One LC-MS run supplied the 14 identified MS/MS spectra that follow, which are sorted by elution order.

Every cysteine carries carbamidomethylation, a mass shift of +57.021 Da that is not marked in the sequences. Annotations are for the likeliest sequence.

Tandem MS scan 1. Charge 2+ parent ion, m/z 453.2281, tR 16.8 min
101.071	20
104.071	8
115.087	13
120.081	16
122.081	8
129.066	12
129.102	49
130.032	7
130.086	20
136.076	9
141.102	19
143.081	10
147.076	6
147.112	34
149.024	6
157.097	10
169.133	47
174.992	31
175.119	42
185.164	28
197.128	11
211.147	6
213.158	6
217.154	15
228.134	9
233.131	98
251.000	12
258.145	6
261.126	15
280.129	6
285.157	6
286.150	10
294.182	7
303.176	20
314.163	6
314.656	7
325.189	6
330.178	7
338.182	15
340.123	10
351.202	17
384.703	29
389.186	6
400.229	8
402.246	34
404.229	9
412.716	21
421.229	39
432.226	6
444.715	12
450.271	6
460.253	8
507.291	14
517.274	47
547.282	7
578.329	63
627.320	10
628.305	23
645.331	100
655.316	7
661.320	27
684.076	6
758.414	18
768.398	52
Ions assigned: y1 175.119, y2 303.176, y3 402.246, y4 517.274, y5 645.331, y6 758.414, b2 261.126, b3 389.186, y2-NH3 286.150, y5-H2O 627.320, y5-NH3 628.305, y5-H2O++ 314.163, y5-NH3++ 314.656, b2-CH4SO 197.128, b3-CH4SO 325.189, a2 233.131, precursor-CH4SO++ 421.229, precursor-NH3++ 444.715, Imm-Q 101.071
Candidate peptides:
#1 M(ox)LQDVQR - 99%

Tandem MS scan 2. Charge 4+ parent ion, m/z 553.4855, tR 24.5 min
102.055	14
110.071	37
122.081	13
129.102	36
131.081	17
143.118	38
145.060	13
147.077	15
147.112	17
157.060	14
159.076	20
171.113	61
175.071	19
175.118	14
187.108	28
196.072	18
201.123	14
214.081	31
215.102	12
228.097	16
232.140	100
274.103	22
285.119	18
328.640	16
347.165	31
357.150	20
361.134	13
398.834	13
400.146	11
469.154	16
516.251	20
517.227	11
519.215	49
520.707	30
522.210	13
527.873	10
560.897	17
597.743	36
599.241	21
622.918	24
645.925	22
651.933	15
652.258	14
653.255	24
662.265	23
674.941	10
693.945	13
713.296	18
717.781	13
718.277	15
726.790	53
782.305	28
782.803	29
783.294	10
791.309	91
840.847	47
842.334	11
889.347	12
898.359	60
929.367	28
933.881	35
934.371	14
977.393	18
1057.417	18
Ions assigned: y1 175.118, y2 232.140, y3 347.165, y5 519.215, y6++ 328.640, y7 713.296, y7++ 357.150, y8 842.334, y9 929.367, y10 1057.417, y11++ 597.743, y11+++ 398.834, y12++ 662.265, y13++ 726.790, y14++ 791.309, y14+++ 527.873, y15++ 840.847, y15+++ 560.897, y16++ 898.359, y16+++ 599.241, y17++ 933.881, y17+++ 622.918, y18++ 977.393, y18+++ 651.933, b2 171.113, y10-NH3++ 520.707, y12-H2O++ 653.255, y13-H2O++ 717.781, y13-NH3++ 718.277, y14-H2O++ 782.305, y14-NH3++ 782.803, y16-H2O++ 889.347, a2 143.118, internal-SA-CO 131.081, internal-GS 145.060, internal-SS-CO 147.077, internal-SS-H2O 157.060, internal-SA 159.076, internal-SS 175.071, internal-DV-CO 187.108, internal-DV 215.102, internal-SAD 274.103, internal-SSAD 361.134, Imm-E 102.055, Imm-H 110.071
Candidate peptides:
#1 LGSSADVEEEHQSEGHGDDGR - 99%

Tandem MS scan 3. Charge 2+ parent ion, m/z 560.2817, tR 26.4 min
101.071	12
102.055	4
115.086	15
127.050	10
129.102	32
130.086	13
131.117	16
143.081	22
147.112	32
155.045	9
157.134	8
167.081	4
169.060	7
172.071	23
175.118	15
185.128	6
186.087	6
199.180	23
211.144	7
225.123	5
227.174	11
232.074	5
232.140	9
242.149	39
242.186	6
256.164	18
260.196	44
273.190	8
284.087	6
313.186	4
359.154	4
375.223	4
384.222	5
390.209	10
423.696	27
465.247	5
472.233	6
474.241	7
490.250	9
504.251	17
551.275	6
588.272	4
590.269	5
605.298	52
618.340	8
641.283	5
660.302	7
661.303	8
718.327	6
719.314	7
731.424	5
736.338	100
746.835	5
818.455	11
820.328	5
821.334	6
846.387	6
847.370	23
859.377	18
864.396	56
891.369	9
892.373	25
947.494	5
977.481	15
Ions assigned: y1 175.118, y3 390.209, y4 504.251, y5 605.298, y6 736.338, y7 864.396, y8 977.481, b2 143.081, b3 256.164, b4 384.222, y5-NH3 588.272, y6-H2O 718.327, y6-NH3 719.314, y7-H2O 846.387, y7-NH3 847.370, y7-H2O++ 423.696, a2 115.086, precursor-H2O++ 551.275, internal-AL-CO 157.134, internal-AL 185.128, internal-LQ 242.149, internal-ALQ 313.186, Imm-Q 101.071
Candidate peptides:
#1 AALQMTNSQR - 99%

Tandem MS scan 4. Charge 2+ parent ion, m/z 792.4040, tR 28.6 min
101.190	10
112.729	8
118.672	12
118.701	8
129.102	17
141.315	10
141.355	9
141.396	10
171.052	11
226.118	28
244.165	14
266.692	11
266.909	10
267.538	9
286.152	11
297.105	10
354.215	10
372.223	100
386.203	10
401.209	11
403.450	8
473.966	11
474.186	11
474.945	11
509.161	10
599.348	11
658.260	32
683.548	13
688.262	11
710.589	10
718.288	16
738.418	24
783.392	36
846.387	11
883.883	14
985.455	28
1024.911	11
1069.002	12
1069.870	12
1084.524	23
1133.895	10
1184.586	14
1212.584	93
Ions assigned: y3 372.223, y5 599.348, y7++ 401.209, b2 286.152, b7 783.392, b9 985.455, b10 1084.524, b11 1212.584, y1-H2O 129.102, y3-H2O 354.215, y11-NH3 1184.586, internal-QP 226.118
Candidate peptides:
#1 ERPLAESSDVQPQK - 90%

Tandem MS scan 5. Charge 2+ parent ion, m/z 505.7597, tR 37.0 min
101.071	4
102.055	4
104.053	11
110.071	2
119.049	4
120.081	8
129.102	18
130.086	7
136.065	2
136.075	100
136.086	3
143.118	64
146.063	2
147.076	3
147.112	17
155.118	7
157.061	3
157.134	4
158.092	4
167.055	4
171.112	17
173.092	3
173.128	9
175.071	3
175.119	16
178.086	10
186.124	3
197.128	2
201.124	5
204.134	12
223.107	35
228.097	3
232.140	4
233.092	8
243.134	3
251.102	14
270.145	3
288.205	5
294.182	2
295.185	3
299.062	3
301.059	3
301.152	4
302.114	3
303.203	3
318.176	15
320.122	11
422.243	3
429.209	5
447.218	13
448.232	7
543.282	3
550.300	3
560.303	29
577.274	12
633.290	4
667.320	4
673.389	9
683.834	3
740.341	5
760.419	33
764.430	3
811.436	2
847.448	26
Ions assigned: y1 147.112, y2 204.134, y3 318.176, y4 447.218, y5 560.303, y6 673.389, y7 760.419, y8 847.448, b2 251.102, y1-H2O 129.102, y1-NH3 130.086, y2-H2O 186.124, y3-NH3 301.152, y4-H2O 429.209, b2-H2O 233.092, b3-H2O 320.122, a2 223.107, internal-SS-CO 147.076, internal-SS-H2O 157.061, internal-SI-CO 173.128, internal-SS 175.071, internal-SI 201.124, internal-LE 243.134, Imm-E 102.055, Imm-Y 136.075
Candidate peptides:
#1 YSSILENGK - 99%

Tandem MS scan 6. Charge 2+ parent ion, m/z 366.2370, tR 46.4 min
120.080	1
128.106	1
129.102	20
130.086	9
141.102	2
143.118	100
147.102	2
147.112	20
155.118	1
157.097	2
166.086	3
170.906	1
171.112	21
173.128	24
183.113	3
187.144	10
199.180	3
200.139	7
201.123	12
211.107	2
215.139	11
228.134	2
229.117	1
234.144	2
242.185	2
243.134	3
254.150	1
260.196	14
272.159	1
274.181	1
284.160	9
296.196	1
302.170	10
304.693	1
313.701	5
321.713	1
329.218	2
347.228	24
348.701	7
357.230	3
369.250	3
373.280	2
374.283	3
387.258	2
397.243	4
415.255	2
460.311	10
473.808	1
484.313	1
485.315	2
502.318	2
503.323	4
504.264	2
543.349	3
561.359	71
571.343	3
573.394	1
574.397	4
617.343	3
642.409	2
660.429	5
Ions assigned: y1 147.112, y2 260.196, y3 347.228, y4 460.311, y5 561.359, y6 660.429, b2 171.112, b3 272.159, y1-H2O 129.102, y1-NH3 130.086, y2-H2O 242.185, y3-H2O 329.218, y5-H2O 543.349, y6-H2O++ 321.713, b3-H2O 254.150, a2 143.118, precursor-H2O++ 357.230, internal-VT-CO 173.128, internal-VT-H2O 183.113, internal-TL-CO 187.144, internal-VT 201.123, internal-TL 215.139, internal-TLS-H2O 284.160, internal-TLS 302.170, internal-TLSL 415.255
Candidate peptides:
#1 AVTLSLK - 99%

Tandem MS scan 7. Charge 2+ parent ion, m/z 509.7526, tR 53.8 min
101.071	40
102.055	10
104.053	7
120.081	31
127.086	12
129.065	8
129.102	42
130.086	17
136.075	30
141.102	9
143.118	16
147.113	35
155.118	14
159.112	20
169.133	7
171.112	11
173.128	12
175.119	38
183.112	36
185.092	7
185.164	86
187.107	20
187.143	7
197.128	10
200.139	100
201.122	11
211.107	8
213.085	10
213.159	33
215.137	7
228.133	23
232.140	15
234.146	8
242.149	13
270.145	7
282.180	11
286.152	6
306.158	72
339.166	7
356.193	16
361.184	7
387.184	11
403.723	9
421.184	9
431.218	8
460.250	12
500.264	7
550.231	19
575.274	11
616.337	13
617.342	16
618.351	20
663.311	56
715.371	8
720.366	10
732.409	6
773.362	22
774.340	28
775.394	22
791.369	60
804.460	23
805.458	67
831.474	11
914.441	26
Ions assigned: y1 175.119, y2 306.158, y3 421.184, y4 550.231, y5 663.311, y6 791.369, b2 228.133, b3 356.193, y6-H2O 773.362, y6-NH3 774.340, y6-H2O++ 387.184, b2-NH3 211.107, b3-NH3 339.166, a2 200.139, Imm-Q 101.071, Imm-E 102.055, Imm-M 104.053
Candidate peptides:
#1 NLQLEDMR - 99%

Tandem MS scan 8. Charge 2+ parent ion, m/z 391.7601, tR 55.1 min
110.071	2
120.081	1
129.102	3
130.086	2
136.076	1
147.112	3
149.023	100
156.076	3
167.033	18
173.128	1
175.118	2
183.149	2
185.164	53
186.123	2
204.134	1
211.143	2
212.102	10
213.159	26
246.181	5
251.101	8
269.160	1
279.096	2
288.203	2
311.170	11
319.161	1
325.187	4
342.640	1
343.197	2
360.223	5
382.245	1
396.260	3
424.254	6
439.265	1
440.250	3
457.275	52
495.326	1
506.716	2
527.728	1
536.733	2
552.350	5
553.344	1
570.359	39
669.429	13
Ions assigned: y1 147.112, y2 246.181, y3 360.223, y4 457.275, y5 570.359, y6 669.429, b2 213.159, y1-H2O 129.102, y1-NH3 130.086, y3-NH3 343.197, y4-H2O 439.265, y4-NH3 440.250, a2 185.164, internal-IP-CO 183.149, internal-IP 211.143, internal-PN 212.102, internal-PNV 311.170, internal-IPN 325.187, internal-VIPN 424.254
Candidate peptides:
#1 IVIPNVK - 98%

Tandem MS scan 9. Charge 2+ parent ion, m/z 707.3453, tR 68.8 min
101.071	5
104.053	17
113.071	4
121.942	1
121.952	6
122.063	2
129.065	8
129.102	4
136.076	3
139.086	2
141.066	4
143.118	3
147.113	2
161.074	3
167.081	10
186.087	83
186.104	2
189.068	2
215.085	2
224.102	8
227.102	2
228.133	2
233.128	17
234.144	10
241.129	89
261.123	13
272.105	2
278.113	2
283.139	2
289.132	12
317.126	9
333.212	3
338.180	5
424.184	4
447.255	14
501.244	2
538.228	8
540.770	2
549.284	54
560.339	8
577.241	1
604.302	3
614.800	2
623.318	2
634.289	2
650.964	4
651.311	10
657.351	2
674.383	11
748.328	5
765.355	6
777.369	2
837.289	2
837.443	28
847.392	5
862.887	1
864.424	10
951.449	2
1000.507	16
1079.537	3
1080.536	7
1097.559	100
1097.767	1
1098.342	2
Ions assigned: y1 147.113, y2 234.144, y3 333.212, y4 447.255, y5 560.339, y6 674.383, y7 837.443, y8 1000.507, y9 1097.559, y9++ 549.284, y10++ 614.800, b2 129.065, b3 186.087, b4 317.126, b6 577.241, y1-H2O 129.102, y6-NH3 657.351, y9-NH3 1080.536, y9-NH3++ 540.770, a2 101.071, a4 289.132, internal-GM-CO 161.074, internal-GM 189.068, internal-NI 228.133, internal-PY-CO 233.128, internal-PY 261.123, internal-YN 278.113, internal-PYY 424.184, internal-PYYN 538.228, internal-PYYNI 651.311, internal-PYYNIN 765.355, Imm-M 104.053, Imm-Y 136.076
Candidate peptides:
#1 GAGMPYYNINVSK - 99%

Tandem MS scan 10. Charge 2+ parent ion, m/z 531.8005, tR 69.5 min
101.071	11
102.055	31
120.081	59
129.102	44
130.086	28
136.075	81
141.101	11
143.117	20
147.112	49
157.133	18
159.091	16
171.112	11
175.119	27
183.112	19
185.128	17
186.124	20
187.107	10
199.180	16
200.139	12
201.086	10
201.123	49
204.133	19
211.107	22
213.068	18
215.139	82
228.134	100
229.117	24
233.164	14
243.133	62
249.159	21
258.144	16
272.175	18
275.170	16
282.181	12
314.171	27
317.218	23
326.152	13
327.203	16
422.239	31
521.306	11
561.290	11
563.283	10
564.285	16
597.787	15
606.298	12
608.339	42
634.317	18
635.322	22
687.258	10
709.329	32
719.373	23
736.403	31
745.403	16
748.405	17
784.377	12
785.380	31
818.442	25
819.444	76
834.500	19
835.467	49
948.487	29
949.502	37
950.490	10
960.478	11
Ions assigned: y1 147.112, y2 204.133, y3 275.170, y4 422.239, y5 521.306, y6 608.339, y7 736.403, y8 835.467, y9 949.502, b2 228.134, b3 327.203, y1-H2O 129.102, y1-NH3 130.086, y2-H2O 186.124, y2-NH3 187.107, y3-NH3 258.144, y7-NH3 719.373, y8-NH3 818.442, b2-NH3 211.107, a2 200.139, Imm-Q 101.071, Imm-F 120.081
Candidate peptides:
#1 INVQSVFAGK - 99%

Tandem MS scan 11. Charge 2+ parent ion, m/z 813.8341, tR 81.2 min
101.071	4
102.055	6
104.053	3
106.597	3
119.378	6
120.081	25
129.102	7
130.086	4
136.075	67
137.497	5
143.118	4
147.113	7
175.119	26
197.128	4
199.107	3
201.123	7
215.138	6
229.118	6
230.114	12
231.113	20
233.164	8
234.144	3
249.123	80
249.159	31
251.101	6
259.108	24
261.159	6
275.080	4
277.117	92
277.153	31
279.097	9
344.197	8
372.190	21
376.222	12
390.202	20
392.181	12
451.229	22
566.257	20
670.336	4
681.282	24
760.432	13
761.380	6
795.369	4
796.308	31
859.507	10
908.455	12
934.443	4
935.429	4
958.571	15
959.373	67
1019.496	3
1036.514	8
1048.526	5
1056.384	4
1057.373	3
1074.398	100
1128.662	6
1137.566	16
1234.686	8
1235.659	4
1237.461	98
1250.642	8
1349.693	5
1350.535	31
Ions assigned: y1 175.119, y3 451.229, y4 566.257, y5 681.282, y6 796.308, y7 959.373, y8 1074.398, y9 1237.461, y10 1350.535, b2 277.117, b3 390.202, y8-H2O 1056.384, y8-NH3 1057.373, b2-H2O 259.108, b3-H2O 372.190, a1 102.055, a2 249.123, internal-FL-CO 233.164, internal-LY-CO 249.159, internal-YD-CO 251.101, internal-FL 261.159, internal-LY 277.153, internal-YD 279.097, internal-LYD 392.181, Imm-F 120.081, Imm-Y 136.075
Candidate peptides:
#1 EFLYDYDDDFER - 99%

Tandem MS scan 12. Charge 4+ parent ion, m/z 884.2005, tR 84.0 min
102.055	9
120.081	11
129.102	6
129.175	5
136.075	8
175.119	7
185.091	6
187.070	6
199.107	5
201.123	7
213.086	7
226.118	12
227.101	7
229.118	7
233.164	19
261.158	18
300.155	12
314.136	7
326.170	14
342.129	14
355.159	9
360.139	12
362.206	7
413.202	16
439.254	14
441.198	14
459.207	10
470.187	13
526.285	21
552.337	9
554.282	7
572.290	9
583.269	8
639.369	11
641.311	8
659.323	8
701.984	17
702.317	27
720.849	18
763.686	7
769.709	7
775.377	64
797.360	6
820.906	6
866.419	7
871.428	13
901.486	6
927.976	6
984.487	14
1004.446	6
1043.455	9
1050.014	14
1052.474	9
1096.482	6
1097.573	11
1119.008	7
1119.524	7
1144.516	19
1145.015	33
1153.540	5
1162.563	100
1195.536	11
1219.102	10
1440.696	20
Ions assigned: y13 1440.696, y13++ 720.849, y15++ 820.906, y16++ 871.428, y17++ 927.976, y19++ 1050.014, y21++ 1162.563, y21+++ 775.377, y22++ 1219.102, b3 360.139, b4 459.207, b5 572.290, b6 659.323, b9 984.487, b10 1097.573, y1-H2O 129.102, b2-H2O 213.086, b3-H2O 342.129, b4-H2O 441.198, b5-H2O 554.282, b6-H2O 641.311, a1 102.055, internal-SP 185.091, internal-PE-CO 199.107, internal-IS 201.123, internal-PQ 226.118, internal-PE 227.101, internal-EV 229.118, internal-SPE 314.136, internal-PEV 326.170, internal-PQE 355.159, internal-SPEV 413.202, internal-PEVI 439.254, internal-PQED 470.187, internal-PEVII 552.337, internal-PQEDI 583.269
Candidate peptides:
#1 ETEVISPEVIIPQEDITSIPAHEEIKDEASSK - 90%

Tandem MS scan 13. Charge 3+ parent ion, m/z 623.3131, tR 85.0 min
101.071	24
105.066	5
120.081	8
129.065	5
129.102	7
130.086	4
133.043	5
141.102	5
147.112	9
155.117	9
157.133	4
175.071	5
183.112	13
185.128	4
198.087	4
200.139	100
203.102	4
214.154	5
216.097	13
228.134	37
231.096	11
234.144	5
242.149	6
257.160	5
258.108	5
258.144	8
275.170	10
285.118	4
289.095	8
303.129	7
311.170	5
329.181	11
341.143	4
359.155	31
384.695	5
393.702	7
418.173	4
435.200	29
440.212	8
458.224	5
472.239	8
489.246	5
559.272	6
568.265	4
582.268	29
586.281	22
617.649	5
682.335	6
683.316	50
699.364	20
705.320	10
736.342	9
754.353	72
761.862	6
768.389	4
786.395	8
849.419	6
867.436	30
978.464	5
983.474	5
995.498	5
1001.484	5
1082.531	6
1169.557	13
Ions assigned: y1 147.112, y2 275.170, y3 435.200, y4 582.268, y5 683.316, y6 754.353, y7 867.436, y8 995.498, y9 1082.531, y10 1169.557, b2 228.134, b3 329.181, b4 458.224, b5 586.281, b6 699.364, b7 786.395, b9 1001.484, y1-H2O 129.102, y1-NH3 130.086, y2-H2O 257.160, y2-NH3 258.144, y3-NH3 418.173, y6-H2O 736.342, y7-H2O 849.419, y8-NH3 978.464, y8-H2O++ 489.246, y13-NH3++ 761.862, b3-H2O 311.170, b4-H2O 440.212, b5-H2O 568.265, b6-NH3 682.335, b7-H2O 768.389, b9-H2O 983.474, a2 200.139, internal-LA-CO 157.133, internal-SS 175.071, internal-LA 185.128, internal-SQ-H2O 198.087, internal-TE-CO 203.102, internal-QI-CO 214.154, internal-SQ 216.097, internal-TE 231.096, internal-QI 242.149, internal-EQ 258.108, internal-SSQ-H2O 285.118, internal-CQ 289.095, internal-SSQ 303.129, internal-TEQ-H2O 341.143, internal-TEQ 359.155, internal-ITEQ 472.239, Imm-Q 101.071, Imm-F 120.081, Imm-C(cam) 133.043
Candidate peptides:
#1 NITEQISSQLATFCQK - 99%

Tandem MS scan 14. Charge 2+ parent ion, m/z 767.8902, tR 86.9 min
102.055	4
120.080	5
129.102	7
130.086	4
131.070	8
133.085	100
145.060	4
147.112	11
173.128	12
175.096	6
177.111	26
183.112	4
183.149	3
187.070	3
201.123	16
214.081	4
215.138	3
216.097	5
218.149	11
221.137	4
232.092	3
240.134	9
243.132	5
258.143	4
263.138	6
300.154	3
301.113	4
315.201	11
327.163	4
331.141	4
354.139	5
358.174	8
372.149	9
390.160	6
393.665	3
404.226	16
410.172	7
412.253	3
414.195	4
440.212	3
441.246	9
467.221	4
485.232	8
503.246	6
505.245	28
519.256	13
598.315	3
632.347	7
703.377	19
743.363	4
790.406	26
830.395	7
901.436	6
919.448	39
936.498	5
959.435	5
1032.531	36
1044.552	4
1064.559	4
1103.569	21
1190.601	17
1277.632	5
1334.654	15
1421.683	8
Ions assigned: y1 147.112, y2 218.149, y3 404.226, y4 519.256, y6 703.377, y7 790.406, y8 919.448, y9 1032.531, y10 1103.569, y11 1190.601, y12 1277.632, y13 1334.654, y14 1421.683, b2 201.123, b3 258.143, b6 503.246, y1-H2O 129.102, y1-NH3 130.086, y8-H2O 901.436, b2-H2O 183.112, b3-H2O 240.134, b4-H2O 327.163, b5-H2O 414.195, b6-H2O 485.232, b7-H2O 598.315, a2 173.128, internal-SG 145.060, internal-SGS-H2O 214.081, internal-LE-CO 215.138, internal-SGS 232.092, internal-LE 243.132, internal-ALD 300.154, Imm-E 102.055
Candidate peptides:
#1 LSGSSALESALDWAK - 99%

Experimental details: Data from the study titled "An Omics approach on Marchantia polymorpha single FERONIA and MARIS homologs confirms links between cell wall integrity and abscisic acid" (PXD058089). In terms of species, the sample is from Marchantia polymorpha. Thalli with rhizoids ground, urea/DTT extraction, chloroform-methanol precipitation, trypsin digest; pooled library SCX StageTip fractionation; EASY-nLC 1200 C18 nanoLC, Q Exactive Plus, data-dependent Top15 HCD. Sample conditions: run type: fraction series; material: thallus with rhizoids; pooled conditions: Tak-1, Tak-2, Mpfer-1, Mpmri-1; extract: strong cation exchange fractionation; fraction: SCX fraction 6. The peptides result from digestion with trypsin. The peptide ions were fragmented by HCD; the mass spectrometer was Q Exactive Plus.